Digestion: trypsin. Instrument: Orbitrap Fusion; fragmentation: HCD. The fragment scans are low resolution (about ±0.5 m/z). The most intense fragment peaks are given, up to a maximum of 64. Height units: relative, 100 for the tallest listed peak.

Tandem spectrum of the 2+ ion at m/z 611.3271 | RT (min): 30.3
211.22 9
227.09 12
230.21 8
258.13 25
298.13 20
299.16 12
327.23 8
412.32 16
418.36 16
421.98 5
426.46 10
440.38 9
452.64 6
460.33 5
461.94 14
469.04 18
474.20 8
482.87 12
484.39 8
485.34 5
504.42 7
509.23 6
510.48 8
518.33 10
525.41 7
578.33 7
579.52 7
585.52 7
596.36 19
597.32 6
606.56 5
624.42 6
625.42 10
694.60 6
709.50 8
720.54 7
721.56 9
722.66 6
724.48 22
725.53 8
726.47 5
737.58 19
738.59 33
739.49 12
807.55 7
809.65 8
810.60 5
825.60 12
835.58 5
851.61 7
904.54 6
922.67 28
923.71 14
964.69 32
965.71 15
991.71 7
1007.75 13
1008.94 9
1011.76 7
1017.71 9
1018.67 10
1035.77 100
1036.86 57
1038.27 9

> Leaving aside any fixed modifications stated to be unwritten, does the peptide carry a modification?
No reportable modification.

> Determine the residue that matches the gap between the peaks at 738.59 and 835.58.
Peak-to-peak difference 96.99; matches proline (P), residue mass 97.05.

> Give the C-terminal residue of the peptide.
Alanine, i.e. A.

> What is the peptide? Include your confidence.
LPTKPSNPEAPA, probability 0.99

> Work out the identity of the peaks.
y3+ = 258.13, y5+ = 484.39, y10+ = 1011.76, b2+ = 211.22, b4+ = 440.38, b6+ = 624.42, b7+ = 738.59, b8+ = 835.58, b9+ = 964.69, b10+ = 1035.77, b6-H2O+ = 606.56, b7-H2O+ = 720.54, b7-NH3+ = 721.56, b10-H2O+ = 1017.71, b10-NH3+ = 1018.67, a4+ = 412.32, b7+ isotope = 739.49, b9+ isotope = 965.71, b10+ isotope = 1036.86

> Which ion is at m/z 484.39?
Peak at m/z 484.39, assigned y5+: the last 5 residues (PEAPA), charge 1+.

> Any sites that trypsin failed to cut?
No.

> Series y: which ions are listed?
y3, y5 and y10.

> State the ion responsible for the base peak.
m/z 1035.77 = b10+; the first 10 residues (LPTKPSNPEA), charge 1+.